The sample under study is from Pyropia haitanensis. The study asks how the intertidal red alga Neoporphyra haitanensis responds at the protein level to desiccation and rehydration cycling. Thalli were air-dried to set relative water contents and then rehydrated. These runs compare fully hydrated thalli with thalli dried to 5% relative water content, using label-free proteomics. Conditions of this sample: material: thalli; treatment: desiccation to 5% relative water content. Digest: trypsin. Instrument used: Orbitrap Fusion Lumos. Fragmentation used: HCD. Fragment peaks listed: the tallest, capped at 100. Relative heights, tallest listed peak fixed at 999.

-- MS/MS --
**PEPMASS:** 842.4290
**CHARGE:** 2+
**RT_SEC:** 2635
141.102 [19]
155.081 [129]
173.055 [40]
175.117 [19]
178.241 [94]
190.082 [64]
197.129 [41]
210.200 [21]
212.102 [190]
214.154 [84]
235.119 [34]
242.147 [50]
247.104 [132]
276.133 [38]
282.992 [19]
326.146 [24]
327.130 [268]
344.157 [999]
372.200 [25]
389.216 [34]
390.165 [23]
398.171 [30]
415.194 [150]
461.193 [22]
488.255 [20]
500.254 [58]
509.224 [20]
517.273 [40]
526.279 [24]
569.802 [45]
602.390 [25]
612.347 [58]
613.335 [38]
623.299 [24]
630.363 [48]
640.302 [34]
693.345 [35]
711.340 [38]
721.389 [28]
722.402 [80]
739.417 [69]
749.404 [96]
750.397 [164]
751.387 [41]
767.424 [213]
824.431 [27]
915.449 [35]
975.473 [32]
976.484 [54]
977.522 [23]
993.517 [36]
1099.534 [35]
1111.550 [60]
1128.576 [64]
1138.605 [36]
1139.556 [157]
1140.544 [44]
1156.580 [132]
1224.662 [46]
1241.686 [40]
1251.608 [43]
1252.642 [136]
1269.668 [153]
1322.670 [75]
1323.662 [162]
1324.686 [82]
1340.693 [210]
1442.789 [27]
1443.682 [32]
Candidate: QIFQLHPEYIAPGGN (99%)
Modifications: none
Monoisotopic mass: 1682.8417 Da
Bond coverage: 11 of 14
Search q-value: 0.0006
Precursor neutral mass: 1682.843 Da
Residues the ladder does not order: Q1-I2, P7-E8, G14-N15
What each peak is: y2 +GN 190.082 | y3 +G 247.104 | y4 +P 344.157 | y5 +A 415.194 | b2 +QI 242.147 | b3 +F 389.216 | b4 +Q 517.273 | b5 +L 630.363 | b6 +H 767.424 | b8 +PE 993.517 | b9 +Y 1156.580 | b10 +I 1269.668 | b11 +A 1340.693 | y2-NH3 173.055 | y4-H2O 326.146 | y4-NH3 327.130 | y5-NH3 398.171 | b4-NH3 500.254 | b5-H2O 612.347 | b5-NH3 613.335 | b6-H2O 749.404 | b6-NH3 750.397 | b8-NH3 976.484 | b8-H2O^2 488.255 | b9-NH3 1139.556 | b10-NH3 1252.642 | b11-H2O 1322.670 | b11-NH3 1323.662 | a2 214.154 | a9 1128.576 | int PG 155.081 | int PGG 212.102 | int HP 235.119 | int FQ 276.133 | int PEY 390.165 | int FQLH 526.279